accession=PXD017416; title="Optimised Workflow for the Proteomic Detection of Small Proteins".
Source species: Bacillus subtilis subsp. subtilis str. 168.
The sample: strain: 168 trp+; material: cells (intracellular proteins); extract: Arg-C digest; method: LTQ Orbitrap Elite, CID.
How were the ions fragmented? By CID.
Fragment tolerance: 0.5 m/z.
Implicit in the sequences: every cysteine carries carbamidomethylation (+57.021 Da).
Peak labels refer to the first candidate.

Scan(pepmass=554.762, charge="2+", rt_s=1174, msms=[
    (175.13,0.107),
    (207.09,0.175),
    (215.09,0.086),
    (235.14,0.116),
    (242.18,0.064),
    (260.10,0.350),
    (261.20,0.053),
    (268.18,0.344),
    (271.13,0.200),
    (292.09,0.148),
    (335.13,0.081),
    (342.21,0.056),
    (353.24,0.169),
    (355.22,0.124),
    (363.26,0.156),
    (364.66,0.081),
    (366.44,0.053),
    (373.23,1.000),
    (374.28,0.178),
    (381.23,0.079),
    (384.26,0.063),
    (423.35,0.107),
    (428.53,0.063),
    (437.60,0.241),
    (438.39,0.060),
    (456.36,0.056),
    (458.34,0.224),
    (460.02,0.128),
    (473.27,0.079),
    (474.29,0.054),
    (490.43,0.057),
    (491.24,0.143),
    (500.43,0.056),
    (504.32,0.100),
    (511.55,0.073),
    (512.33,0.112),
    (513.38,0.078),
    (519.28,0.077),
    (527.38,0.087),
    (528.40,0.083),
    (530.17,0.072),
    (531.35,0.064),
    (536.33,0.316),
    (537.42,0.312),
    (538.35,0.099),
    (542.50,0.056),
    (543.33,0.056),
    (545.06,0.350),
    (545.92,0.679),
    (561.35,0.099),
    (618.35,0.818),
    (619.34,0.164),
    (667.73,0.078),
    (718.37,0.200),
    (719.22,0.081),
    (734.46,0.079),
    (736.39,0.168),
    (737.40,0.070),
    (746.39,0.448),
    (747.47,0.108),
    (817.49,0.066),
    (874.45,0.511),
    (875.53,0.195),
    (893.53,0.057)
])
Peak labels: 175.13 is y1, 373.23 is y3, 504.32 is y4, 561.35 is y5, 618.35 is y6, 746.39 is y7, 817.49 is y8, 874.45 is y9, 235.14 is b2, 292.09 is b3, 363.26 is b4, 491.24 is b5, 736.39 is b8, 355.22 is y3-H2O, 473.27 is b5-H2O, 530.17 is b6-H2O, 718.37 is b8-H2O, 207.09 is a2, 335.13 is a4, 545.92 is parent-H2O²⁺, 374.28 is y3 isotope, 619.34 is y6 isotope, 719.22 is b8-H2O isotope, 737.40 is b8 isotope, 747.47 is y7 isotope, 875.53 is y9 isotope
Possible peptides: {"SFGAQGGMPTR": 0.99}
Formula: C46H73N15O15S | Theoretical neutral mass: 1107.5131 Da | Cleavages seen: 8 of 10 | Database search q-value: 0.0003 | Observed mass: 1107.509 Da | Cleavage: one end was not made by the enzyme